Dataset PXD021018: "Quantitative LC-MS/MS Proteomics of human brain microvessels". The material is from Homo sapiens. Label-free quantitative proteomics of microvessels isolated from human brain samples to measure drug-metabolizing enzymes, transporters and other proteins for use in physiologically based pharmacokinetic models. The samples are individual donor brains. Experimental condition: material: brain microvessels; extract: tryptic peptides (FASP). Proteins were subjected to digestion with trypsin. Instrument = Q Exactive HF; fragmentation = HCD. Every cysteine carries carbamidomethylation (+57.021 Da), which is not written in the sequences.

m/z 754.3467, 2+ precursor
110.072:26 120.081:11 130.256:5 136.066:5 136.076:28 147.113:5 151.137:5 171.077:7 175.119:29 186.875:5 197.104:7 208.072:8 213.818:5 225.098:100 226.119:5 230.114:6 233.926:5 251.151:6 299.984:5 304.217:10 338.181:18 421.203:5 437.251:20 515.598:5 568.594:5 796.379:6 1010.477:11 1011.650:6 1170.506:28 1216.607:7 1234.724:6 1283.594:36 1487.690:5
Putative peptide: SHLCSELEDYVR
Reliability: 0.90
Lower-ranked matches: -
Precursor mass error: +1.0 ppm
Intensity explained: 70%
Bonds covered: 5 of 11
From protein: Laminin subunit alpha-1 (LAMA1, P25391)
Position in protein: 1156-1167
Peptide ends: one end was not made by the enzyme
Stretches of unproven order: S1-H2, S5-D9, Y10-V11
Fragment assignments:
110.072 → imm(H)
136.076 → imm(Y)
175.119 → y1
197.104 → a2
225.098 → b2
251.151 → internal HL
338.181 → b3
437.251 → y3
1010.477 → y8
1170.506 → y9
1283.594 → y10